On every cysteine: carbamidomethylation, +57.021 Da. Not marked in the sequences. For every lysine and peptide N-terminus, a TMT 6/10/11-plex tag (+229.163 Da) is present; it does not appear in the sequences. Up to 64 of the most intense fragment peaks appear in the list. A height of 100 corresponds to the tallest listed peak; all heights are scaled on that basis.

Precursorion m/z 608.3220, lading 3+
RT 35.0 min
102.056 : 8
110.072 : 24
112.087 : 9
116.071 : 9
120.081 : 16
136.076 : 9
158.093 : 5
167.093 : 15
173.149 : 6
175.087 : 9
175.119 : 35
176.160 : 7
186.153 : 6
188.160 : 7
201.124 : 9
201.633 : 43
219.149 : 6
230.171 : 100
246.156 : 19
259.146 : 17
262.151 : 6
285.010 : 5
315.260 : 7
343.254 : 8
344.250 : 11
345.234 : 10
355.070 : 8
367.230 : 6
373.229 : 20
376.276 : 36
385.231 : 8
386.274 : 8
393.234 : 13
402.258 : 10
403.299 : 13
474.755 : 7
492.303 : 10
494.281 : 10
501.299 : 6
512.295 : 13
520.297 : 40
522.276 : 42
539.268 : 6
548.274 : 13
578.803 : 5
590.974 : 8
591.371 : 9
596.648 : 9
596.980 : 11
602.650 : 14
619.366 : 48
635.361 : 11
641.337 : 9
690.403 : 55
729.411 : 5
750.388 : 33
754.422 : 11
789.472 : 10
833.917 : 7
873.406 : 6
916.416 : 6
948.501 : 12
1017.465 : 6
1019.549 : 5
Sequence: E(me)FVAVTGTEEDRAR
Probability correct: 0.90
Other contenders: none close
PTMs: methylation on E1
Monoisotopic mass: 1821.9424 Da
Precursor error: +1.0 ppm
Matched intensity: 52%
Bonds covered: 9 of 13
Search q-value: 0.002
Protein match: NSFL1 cofactor p47 (Nsfl1c, Q9CZ44)
Species: Mus musculus
Observed mass: 1821.944 Da
Peak identities: 102.056 = imm. E, 112.087 = imm. R-NH3, 120.081 = imm. F, 158.093 = y1-NH3, 175.119 = y1, 201.633 = y3²⁺, 230.171 = intact tag, 246.156 = y2, 259.146 = y4²⁺, 345.234 = a1, 373.229 = b1, 385.231 = y3-NH3, 402.258 = y3, 492.303 = a2, 520.297 = b2, 591.371 = a3, 602.650 = precursor-NH3³⁺, 619.366 = b3, 690.403 = b4, 789.472 = b5, 916.416 = y8-NH3, 1017.465 = y9-NH3

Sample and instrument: Taxon: Mus musculus. Proteins were cut into peptides with trypsin. Acquisition details: instrument Q Exactive, fragmentation HCD.